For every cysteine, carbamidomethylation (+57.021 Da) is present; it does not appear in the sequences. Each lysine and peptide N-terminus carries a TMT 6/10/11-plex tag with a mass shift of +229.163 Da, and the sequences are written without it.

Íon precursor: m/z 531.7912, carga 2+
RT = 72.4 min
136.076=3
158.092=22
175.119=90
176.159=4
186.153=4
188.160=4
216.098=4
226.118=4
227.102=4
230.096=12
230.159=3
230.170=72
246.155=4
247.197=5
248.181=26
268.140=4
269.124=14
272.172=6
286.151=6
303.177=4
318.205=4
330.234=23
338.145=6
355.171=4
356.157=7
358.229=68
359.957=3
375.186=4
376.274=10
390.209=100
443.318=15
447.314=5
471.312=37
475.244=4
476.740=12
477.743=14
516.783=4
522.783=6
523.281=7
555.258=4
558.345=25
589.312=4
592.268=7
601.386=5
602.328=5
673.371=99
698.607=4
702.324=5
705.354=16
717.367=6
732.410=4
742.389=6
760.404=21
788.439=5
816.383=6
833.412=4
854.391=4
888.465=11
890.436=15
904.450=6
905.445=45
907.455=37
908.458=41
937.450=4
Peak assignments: y1+ +R = 175.119 | y2+ +Q = 303.177 | y3+ +S = 390.209 | y5+ +SD = 592.268 | y6+ +L = 705.354 | b1+ +Q = 358.229 | b2+ +L = 471.312 | b3+ +S = 558.345 | b4+ +D = 673.371 | b5+ +S = 760.404 | b6+ +Q = 888.465 | y1-NH3+ = 158.092 | y2-NH3+ = 286.151 | b5-H2O+ = 742.389 | a1+ = 330.234 | a2+ = 443.318 | a5+ = 732.410 | parent-H2O++ = 522.783 | parent-NH3++ = 523.281 | internal SQ = 216.098 | cleaved tag = 230.170
Candidate: QLSDSQR, probability 98%
Molecular formula: C40[13C]4H76N13[15N]O16 | Precursor error: +1.0 ppm | Explained intensity: 63% | Backbone bonds with an ion: 6 of 6 | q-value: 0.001 | Protein match: Rho GTPase-activating protein 25 (ARHGAP25, P42331) | Measured neutral mass: 1061.568 Da

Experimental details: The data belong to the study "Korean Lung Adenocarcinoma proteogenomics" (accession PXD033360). The sample under study is from Homo sapiens. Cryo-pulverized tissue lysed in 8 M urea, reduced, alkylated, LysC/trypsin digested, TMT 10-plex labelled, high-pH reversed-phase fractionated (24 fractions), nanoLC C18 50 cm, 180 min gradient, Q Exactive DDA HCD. Digestion protease: trypsin. Instrument: Q Exactive; fragmentation: HCD.